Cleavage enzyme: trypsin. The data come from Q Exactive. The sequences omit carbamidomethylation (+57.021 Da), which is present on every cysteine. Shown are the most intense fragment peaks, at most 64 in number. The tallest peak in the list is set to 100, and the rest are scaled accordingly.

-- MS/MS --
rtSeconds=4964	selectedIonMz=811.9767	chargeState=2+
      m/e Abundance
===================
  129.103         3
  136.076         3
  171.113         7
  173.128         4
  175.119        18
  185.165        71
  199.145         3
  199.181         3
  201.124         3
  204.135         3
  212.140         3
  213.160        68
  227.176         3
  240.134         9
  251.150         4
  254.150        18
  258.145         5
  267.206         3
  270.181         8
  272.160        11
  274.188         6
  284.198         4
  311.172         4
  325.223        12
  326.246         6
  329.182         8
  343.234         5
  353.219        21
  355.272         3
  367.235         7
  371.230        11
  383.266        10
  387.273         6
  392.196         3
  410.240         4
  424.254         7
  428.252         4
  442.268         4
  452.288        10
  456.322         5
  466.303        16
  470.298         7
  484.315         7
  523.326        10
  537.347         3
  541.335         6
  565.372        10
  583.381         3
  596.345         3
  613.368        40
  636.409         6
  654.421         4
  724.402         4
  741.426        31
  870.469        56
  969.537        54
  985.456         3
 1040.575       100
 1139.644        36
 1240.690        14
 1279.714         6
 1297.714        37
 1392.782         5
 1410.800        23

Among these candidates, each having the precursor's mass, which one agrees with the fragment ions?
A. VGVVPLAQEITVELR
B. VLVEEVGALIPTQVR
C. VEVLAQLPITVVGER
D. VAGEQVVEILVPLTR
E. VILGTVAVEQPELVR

E (VILGTVAVEQPELVR). Matched b and y fragment ions: 4 for A, 4 for B, 1 for C, 2 for D and 18 for E.

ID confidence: 99%
Ion assignments:
mz,ion
171.113,internal-LG
173.128,internal-TV-CO
175.119,y1
185.165,a2
199.181,internal-IL-CO
201.124,internal-TV
213.160,b2
227.176,internal-IL
240.134,internal-GTV-H2O
254.150,internal-LGT-H2O
258.145,internal-GTV
270.181,internal-VAV
272.160,internal-LGT
274.188,y2
284.198,internal-ILG
326.246,b3
329.182,internal-GTVA
355.272,a4
371.230,internal-LGTV
383.266,b4
387.273,y3
456.322,a5
466.303,b5-H2O
484.315,b5
565.372,b6-H2O
583.381,b6
596.345,y5-NH3
613.368,y5
636.409,b7-H2O
654.421,b7
724.402,y6-NH3
741.426,y6
870.469,y7
969.537,y8
1040.575,y9
1139.644,y10
1240.690,y11
1279.714,y12-H2O
1297.714,y12
1392.782,y13-H2O
1410.800,y13